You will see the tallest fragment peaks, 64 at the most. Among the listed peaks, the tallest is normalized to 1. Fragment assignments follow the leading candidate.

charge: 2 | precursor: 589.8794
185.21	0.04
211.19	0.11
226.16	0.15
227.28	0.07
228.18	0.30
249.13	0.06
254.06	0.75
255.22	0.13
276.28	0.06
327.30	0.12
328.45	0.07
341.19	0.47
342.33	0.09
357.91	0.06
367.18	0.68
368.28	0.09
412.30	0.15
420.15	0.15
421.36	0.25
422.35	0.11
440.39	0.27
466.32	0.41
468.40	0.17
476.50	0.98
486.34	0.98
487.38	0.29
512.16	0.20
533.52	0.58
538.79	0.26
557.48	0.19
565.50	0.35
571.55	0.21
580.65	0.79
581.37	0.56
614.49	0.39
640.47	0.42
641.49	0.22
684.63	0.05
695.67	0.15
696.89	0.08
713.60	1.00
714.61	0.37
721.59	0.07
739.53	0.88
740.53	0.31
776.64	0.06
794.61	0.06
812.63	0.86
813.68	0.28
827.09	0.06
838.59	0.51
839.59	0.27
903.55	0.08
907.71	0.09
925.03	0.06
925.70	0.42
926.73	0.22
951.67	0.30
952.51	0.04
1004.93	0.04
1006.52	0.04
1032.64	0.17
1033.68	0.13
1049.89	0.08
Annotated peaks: no ion series assigned
Suggested sequence: not identified

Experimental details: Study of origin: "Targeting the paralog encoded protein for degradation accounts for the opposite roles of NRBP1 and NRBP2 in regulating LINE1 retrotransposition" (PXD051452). Sample organism: Homo sapiens. Sample details: strain: MCF-7; material: cells; extract: immunoprecipitate, in-gel trypsin digest. Enzyme: trypsin. Fragment masses are of low resolution, good to about 0.5 m/z.